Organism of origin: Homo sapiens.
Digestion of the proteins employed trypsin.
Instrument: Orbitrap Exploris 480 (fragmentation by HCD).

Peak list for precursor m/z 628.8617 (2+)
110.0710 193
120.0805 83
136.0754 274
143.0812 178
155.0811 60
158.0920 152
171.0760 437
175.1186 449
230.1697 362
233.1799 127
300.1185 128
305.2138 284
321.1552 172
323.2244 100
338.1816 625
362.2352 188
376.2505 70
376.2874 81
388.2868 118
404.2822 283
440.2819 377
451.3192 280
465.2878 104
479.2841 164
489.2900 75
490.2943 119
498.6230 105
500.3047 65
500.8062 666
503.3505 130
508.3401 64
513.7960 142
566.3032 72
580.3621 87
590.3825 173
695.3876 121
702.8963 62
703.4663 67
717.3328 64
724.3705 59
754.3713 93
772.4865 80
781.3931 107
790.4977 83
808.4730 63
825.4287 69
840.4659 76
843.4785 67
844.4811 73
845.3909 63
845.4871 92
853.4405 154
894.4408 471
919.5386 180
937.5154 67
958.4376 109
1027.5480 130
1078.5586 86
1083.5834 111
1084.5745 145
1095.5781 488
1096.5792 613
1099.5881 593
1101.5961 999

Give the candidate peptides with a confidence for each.
(+304.21)-VVSLSEYR (confidence 0.99)

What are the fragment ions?
175.1186 y1, 338.1816 y2, 754.3713 y6, 853.4405 y7, 404.2822 b1, 503.3505 b2, 590.3825 b3, 703.4663 b4, 790.4977 b5, 919.5386 b6, 158.0920 y1-NH3, 321.1552 y2-NH3, 772.4865 b5-H2O, 376.2874 a1, 136.0754 imm Y, 305.2138 intact tag

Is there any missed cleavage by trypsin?
Zero.

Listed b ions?
b1, b2, b3, b4, b5 and b6.

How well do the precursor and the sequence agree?
Calculated m/z 628.8621 implies an error of -0.7 ppm.

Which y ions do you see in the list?
y1, y2, y6 and y7.